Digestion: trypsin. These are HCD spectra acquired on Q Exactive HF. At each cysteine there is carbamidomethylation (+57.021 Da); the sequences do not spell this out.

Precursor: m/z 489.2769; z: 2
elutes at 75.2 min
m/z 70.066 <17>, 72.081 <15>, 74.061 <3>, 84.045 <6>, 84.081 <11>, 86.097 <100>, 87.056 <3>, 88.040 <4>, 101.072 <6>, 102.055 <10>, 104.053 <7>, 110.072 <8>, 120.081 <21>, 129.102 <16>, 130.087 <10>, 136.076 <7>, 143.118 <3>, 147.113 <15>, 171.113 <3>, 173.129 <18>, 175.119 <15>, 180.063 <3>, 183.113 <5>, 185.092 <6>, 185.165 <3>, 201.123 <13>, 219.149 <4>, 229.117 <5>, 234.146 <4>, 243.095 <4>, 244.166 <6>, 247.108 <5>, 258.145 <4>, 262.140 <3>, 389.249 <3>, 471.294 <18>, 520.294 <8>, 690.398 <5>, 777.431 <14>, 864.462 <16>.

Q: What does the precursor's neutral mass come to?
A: Result 976.539 Da; calc: (m/z − 1.00728) × 2.

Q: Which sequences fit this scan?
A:
* ISSGLMLTR, 0.99

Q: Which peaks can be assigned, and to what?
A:
- 86.097: immonium L/I
- 173.129: a2
- 864.462: y8
- 175.119: y1
- 777.431: y7
- 201.123: b2
- 520.294: y4
- 104.053: immonium M
- 183.113: b2-H2O
- 690.398: y6
- 258.145: int SGL
- 74.061: immonium T
- 143.118: int GL-CO
- 171.113: int GL
- 389.249: y3

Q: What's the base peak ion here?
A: m/z 86.097 is labelled immonium L/I, which refers to the immonium ion of leucine or isoleucine.